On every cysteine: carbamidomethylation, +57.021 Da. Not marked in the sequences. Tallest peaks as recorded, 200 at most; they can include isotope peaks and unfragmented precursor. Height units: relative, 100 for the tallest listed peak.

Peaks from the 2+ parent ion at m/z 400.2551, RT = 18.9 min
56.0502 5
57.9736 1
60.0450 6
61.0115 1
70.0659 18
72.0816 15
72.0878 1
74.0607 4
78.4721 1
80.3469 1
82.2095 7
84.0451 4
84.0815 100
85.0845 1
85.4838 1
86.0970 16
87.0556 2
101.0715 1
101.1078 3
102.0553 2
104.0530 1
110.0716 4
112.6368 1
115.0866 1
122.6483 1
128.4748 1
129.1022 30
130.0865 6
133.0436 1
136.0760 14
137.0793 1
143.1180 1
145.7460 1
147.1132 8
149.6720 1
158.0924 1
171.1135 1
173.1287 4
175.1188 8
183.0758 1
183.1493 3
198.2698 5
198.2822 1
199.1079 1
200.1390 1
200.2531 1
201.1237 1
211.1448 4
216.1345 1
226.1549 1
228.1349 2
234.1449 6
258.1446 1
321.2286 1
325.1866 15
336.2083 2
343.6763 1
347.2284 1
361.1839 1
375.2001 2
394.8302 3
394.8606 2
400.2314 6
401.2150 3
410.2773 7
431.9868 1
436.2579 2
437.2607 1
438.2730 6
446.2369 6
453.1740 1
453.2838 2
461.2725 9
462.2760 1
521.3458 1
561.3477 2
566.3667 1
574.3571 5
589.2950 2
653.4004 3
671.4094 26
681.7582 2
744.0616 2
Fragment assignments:
ion	m/z
y1 +K	147.11
y2 +S	234.14
y3 +I	347.23
y4 +N	461.27
y5 +L	574.36
y6 +P	671.41
y6²⁺	336.21
b2 +KP	226.15
b4 +LN	453.28
b5 +I	566.37
b6 +S	653.40
y1-H2O	129.10
y1-NH3	130.09
y2-H2O	216.13
b3-H2O	321.23
b4-NH3	436.26
a1	101.11
int(PLN)	325.19
int(PLNI)	438.27
imm. S	60.05
imm. P	70.07
imm. K-NH3	84.08
imm. L/I	86.10
imm. N	87.06
imm. K-NH3 M+1	85.08
b4-NH3 M+1	437.26
y4 M+1	462.28
Proposed sequence: KPLNISK
How sure: firm, 99%
Next best: none found
Theoretical neutral mass: 798.4963 Da; Mass error: -0.9 ppm; Bonds covered: 6 of 6; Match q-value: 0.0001; Order taken from the database: none

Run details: The sample was taken from Schistosoma mansoni. Conditions of this sample: material: esophageal fragment; time: adult, 45 days after mouse infection. The protease used was trypsin.